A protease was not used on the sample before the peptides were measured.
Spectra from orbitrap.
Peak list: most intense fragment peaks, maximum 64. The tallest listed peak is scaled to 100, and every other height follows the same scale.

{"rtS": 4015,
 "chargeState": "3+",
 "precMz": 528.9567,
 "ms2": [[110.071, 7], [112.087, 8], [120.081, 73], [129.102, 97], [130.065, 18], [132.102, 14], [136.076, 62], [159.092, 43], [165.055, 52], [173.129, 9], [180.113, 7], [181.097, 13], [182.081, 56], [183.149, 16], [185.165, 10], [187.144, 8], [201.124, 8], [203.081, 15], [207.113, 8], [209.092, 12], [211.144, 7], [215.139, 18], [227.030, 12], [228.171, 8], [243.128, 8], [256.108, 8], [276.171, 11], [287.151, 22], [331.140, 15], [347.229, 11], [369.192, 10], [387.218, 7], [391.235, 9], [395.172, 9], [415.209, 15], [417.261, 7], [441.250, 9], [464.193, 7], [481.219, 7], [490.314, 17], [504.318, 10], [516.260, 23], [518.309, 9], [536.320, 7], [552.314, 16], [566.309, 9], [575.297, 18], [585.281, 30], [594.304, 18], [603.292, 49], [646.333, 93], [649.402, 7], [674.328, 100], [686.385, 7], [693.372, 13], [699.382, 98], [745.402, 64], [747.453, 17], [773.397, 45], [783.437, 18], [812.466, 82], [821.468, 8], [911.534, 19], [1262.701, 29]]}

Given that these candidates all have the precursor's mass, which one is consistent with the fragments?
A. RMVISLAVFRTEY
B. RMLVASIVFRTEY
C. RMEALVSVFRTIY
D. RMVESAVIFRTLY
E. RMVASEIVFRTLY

RMVESAVIFRTLY, candidate D.

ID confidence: very high, 99%
Fragment matches:
  112.087 Imm-R-NH3
  120.081 Imm-F
  136.076 Imm-Y
  182.081 y_1
  187.144 internal TL-CO
  215.139 internal TL
  387.218 b_3
  417.261 internal IFR
  516.260 b_4
  518.309 internal IFRT
  552.314 y_4
  575.297 a_5
  585.281 b_5-H2O
  603.292 b_5
  646.333 a_6
  674.328 b_6
  699.382 y_5
  745.402 a_7
  773.397 b_7
  812.466 y_6
  911.534 y_7